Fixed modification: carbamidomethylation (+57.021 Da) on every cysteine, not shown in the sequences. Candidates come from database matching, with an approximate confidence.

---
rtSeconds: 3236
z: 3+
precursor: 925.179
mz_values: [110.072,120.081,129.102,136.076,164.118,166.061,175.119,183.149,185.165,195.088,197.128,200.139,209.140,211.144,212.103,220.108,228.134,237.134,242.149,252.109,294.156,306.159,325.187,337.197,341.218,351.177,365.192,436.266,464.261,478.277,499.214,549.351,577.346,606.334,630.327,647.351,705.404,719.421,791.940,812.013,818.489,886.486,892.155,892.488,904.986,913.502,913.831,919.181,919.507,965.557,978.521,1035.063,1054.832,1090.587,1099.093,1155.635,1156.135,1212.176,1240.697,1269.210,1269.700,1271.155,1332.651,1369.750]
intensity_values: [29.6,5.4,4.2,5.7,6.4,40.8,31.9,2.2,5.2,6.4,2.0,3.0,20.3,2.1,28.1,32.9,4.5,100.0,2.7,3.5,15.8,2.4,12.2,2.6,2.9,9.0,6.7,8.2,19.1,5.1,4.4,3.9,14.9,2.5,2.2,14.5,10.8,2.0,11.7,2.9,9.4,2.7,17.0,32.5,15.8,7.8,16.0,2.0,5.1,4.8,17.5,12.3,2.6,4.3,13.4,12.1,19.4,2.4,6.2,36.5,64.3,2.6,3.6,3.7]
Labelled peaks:
  110.072 immonium H
  120.081 immonium F
  175.119 y(1)
  183.149 internal PL-CO
  195.088 internal HG
  197.128 internal PV
  200.139 internal NI-CO
  209.140 a(2)
  211.144 internal PL
  228.134 internal NI
  237.134 b(2)
  242.149 internal LQ
  252.109 internal HGG
  294.156 b(3)
  341.218 internal GGLL
  351.177 b(4)
  365.192 internal HGGL
  436.266 a(5)
  464.261 b(5)
  549.351 a(6)
  577.346 b(6)
  630.327 y(5)-NH3
  647.351 y(5)
  705.404 b(7)
  791.940 y(14)²⁺
  818.489 b(8)
  892.155 y(24)³⁺
  892.488 y(24)³⁺ iso1
  904.986 y(16)²⁺
  919.181 p-H2O³⁺
  919.507 p-NH3³⁺
  965.557 b(9)
  978.521 y(17)²⁺
  1035.063 y(18)²⁺
  1090.587 y(19)-NH3²⁺
  1099.093 y(19)²⁺
  1155.635 y(20)²⁺
  1156.135 y(20)²⁺ iso1
  1212.176 y(21)²⁺
  1240.697 y(22)²⁺
  1369.750 y(12)
Possible peptides:
1. VHGGLLQIFPEGRPVVANIEPLFDR (99%)
PTMs: none
Molecular formula: C128H201N35O34
Explained intensity: 64%
Organism: Homo sapiens
Order taken from the database: P10-E11, G12-R13, P14-E20, P21-D24

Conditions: The sample was taken from Homo sapiens. Recorded for this sample: strain: HEK293T; medium: DMEM with 10% fetal calf serum and 2 mM glutamine; method: Q Exactive, HCD, label-free. Enzyme: trypsin. Peptide fragmentation: HCD.